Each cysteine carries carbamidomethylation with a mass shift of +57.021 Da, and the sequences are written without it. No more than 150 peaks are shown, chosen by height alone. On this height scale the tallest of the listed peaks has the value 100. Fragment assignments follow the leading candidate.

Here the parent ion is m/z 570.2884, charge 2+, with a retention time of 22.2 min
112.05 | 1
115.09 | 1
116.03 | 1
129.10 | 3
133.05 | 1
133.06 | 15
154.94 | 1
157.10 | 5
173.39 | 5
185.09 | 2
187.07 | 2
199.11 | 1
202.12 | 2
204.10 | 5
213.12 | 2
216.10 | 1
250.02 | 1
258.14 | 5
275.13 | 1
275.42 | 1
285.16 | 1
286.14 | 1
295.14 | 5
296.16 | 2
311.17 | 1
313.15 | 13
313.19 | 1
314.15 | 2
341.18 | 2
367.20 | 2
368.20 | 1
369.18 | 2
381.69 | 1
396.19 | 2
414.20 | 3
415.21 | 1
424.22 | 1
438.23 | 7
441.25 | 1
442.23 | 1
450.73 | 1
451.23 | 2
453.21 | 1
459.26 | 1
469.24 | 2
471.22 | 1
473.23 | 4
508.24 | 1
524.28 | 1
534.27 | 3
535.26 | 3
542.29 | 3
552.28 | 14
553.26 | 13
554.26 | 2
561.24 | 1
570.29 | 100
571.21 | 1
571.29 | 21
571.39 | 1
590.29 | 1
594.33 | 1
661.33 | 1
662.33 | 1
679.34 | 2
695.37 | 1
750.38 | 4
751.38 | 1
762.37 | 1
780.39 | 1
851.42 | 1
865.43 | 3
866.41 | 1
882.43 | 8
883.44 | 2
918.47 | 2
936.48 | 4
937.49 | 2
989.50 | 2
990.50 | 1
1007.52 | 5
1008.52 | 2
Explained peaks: 133.06 y1 +N, 204.10 y2 +A, 275.13 y3 +A, 473.23 y5 +PT, 882.43 y9, 157.10 b2 +GV, 258.14 b3 +T, 442.23 b5 +PS, 936.48 b10, 1007.52 b11 +A, 116.03 y1-NH3, 187.07 y2-NH3, 424.22 b5-H2O, 552.28 b6-H2O, 553.26 b6-NH3, 918.47 b10-H2O, 989.50 b11-H2O, 129.10 a2, 570.29 precursor++, 185.09 internal PS, 199.11 internal TP, 216.10 internal SQ, 286.14 internal TPS, 295.14 internal PSQ-H2O, 296.16 internal PPT, 313.15 internal PSQ, 341.18 internal PTAA, 367.20 internal PPTA, 414.20 internal TPSQ, 438.23 internal PPTAA, 314.15 internal PSQ isotope, 554.26 b6-NH3 isotope, 883.44 y9 isotope, 937.49 b10 isotope, 990.50 b11-H2O isotope, 1008.52 b11 isotope
Sequences that fit:
* GVTPSQPPTAAN: 0.99
Modified residues: none
Molecular formula: C48H78N14O18
Mass error: +0.3 ppm
Backbone bonds with an ion: 7 of 11
Organism: Ferrimicrobium acidiphilum
Observed mass: 1138.562 Da
Termini: one end was not made by the enzyme
Order not fixed by the main ion series: G1-V2, P4-S5, Q6-P7, P8-T9

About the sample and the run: The sample was sourced from Ferrimicrobium acidiphilum DSM 19497. Sample conditions: run type: fraction series; strain: DSM 19497; material: cells; fraction: basic reverse phase fraction 03. The peptides result from digestion with trypsin. The mass spectrometer used was Orbitrap Fusion, with HCD as the fragmentation method.